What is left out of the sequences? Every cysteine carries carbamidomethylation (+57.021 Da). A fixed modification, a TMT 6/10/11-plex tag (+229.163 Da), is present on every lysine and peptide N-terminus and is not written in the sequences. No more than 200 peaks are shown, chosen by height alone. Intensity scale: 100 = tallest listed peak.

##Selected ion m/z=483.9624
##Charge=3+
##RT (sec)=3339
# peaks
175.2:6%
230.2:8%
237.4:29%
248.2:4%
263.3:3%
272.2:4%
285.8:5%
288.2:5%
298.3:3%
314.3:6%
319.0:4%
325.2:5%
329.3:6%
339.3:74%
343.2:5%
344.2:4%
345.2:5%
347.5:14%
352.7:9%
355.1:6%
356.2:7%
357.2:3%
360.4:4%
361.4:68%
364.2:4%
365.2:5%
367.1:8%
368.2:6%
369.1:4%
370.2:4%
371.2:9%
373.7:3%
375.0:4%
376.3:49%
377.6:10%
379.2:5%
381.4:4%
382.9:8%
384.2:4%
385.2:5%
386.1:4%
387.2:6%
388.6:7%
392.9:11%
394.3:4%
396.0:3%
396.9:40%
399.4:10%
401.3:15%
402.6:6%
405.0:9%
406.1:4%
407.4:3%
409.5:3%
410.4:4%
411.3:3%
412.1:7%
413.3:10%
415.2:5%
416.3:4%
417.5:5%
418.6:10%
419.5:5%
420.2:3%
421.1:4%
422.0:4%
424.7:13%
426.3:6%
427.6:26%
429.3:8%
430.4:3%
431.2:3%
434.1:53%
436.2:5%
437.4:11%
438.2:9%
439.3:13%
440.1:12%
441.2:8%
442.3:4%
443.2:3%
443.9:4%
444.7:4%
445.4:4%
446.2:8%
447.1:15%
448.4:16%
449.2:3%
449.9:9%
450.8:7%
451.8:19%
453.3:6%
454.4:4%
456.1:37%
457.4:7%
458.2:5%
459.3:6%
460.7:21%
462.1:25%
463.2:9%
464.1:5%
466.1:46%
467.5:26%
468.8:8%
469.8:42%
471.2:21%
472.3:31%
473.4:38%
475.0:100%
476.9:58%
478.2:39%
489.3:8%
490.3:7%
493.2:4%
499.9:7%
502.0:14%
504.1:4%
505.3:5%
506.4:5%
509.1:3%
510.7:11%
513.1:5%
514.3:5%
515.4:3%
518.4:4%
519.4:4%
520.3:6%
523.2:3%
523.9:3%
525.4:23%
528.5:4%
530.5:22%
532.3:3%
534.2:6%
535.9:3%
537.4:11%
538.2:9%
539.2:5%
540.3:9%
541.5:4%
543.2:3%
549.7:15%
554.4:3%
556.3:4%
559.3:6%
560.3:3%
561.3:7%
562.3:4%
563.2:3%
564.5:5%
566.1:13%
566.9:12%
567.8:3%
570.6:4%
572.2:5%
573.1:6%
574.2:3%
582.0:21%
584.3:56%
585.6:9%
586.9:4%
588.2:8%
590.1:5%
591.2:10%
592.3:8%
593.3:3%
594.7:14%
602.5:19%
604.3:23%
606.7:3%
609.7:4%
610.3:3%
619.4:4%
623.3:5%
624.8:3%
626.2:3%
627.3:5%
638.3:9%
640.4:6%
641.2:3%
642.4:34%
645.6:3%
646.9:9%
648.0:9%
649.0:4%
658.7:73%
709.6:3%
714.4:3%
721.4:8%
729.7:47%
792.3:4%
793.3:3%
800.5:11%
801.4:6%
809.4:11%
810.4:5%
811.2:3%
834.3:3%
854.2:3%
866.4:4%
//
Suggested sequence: LLQHAQELLR
Match probability: 99%
Other contenders: none
Modified residues: only the fixed ones
Elemental formula: C62[13C]4H113N18[15N]O17
Share of listed intensity explained: 21%
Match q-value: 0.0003
Neutral mass: 1448.865 Da
Peak annotations: 175.2 [y1+], 361.4 [b4++], 396.9 [b5++], 401.3 [y3+], 434.1 [y7++], 478.2 [parent-H2O+++], 525.4 [b7++], 530.5 [y4+], 582.0 [b8++], 584.3 [b3+], 658.7 [y5+], 729.7 [y6+]

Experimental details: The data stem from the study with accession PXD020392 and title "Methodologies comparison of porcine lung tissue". Organism: Sus scrofa domesticus. Conditions of this sample: material: lung tissue; tmt mix: control and hydrogen sulfide inhalation lung samples; fraction: fraction 4. The sample was digested using trypsin. Fragmentation: CID; instrument: Orbitrap Fusion Lumos. Fragment m/z values are accurate only to about 0.5.